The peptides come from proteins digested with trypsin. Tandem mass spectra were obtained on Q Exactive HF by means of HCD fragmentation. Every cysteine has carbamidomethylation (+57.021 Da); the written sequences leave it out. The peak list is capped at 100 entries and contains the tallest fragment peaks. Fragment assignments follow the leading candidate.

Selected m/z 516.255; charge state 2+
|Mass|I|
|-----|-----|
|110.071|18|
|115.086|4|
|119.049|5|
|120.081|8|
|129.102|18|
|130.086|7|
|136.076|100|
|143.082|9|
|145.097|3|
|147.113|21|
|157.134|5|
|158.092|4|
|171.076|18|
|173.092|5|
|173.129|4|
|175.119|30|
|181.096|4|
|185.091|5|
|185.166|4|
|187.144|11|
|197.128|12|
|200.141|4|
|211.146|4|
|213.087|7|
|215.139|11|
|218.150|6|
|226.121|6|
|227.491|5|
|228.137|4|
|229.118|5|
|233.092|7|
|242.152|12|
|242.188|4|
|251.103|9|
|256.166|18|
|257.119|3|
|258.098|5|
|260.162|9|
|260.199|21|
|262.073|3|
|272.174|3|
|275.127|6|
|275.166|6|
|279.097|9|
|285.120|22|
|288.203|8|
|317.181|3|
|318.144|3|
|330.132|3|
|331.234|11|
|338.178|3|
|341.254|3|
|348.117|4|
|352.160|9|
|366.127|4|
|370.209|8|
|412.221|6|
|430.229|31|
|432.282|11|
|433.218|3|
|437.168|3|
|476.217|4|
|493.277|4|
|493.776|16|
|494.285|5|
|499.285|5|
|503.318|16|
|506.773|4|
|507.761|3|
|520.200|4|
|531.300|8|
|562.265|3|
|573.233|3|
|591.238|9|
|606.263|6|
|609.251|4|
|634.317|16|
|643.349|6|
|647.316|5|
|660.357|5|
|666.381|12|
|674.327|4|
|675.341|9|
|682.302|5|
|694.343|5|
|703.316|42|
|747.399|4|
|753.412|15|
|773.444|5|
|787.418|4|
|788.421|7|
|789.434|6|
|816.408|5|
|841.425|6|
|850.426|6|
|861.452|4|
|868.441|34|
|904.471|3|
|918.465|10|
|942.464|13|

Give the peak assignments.
* 147.113 = y1
* 260.199 = y2
* 331.234 = y3
* 432.282 = y4
* 503.318 = y5
* 666.381 = y6
* 753.412 = y7
* 868.441 = y8
* 279.097 = b2
* 366.127 = b3
* 129.102 = y1-H2O
* 130.086 = y1-NH3
* 242.188 = y2-H2O
* 850.426 = y8-H2O
* 262.073 = b2-NH3
* 348.117 = b3-H2O
* 251.103 = a2
* 437.168 = N[Deamidated]SYA internal
* 136.076 = Y immonium

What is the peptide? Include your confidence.
YN[Deamidated]SYATALK
Chance of being right: 99%
Other possibilities: none close

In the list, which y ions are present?
y1, y2, y3, y4, y5, y6, y7 and y8.

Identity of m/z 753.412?
Peak m/z 753.412 -> y7: the last 7 residues (SYATALK), charge 1+.

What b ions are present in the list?
b2 and b3.

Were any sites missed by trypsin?
Zero.